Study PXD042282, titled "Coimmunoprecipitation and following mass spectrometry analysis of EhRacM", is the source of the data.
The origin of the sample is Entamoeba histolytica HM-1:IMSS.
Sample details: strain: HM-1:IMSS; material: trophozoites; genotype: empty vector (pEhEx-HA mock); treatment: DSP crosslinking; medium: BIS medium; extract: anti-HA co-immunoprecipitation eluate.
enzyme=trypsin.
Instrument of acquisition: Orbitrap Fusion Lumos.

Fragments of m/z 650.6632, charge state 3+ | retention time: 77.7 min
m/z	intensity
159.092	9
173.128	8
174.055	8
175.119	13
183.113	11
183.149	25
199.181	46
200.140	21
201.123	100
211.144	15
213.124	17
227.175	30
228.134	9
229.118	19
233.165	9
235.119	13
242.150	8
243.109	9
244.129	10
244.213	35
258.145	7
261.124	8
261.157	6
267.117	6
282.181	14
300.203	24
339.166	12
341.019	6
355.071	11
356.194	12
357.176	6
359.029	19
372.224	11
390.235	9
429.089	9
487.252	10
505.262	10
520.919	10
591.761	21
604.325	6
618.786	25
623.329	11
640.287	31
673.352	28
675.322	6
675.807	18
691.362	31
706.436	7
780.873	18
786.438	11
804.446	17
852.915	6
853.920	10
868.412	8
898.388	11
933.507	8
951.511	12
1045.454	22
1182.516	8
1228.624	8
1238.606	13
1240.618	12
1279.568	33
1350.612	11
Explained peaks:
159.092  W immonium
175.119  y1
199.181  a2
227.175  b2
282.181  internal-PIA
372.224  b3-18
390.235  b3
520.919  y12^3+
591.761  y8^2+
623.329  y4
640.287  y9^2+
675.807  y10^2+
780.873  y12^2+
898.388  y6
1045.454  y7
1182.516  y8
1279.568  y9
1350.612  y10
Matches: {"LLYPIAPHFC[Carbamidomethyl]DYVWR": "high"}
PTMs: carbamidomethylation on C10 | Elemental formula: C95H132N22O21S | Calculated monoisotopic mass: 1948.9658 Da | Cleavages seen: 9 of 14 | From protein: leucine--tRNA ligase (EHI_161970, C4M6P0) | Taxon: Entamoeba histolytica | Neutral mass: 1948.968 Da | Order not shown by the fragments: P4-I5, C10-D11, Y12-W14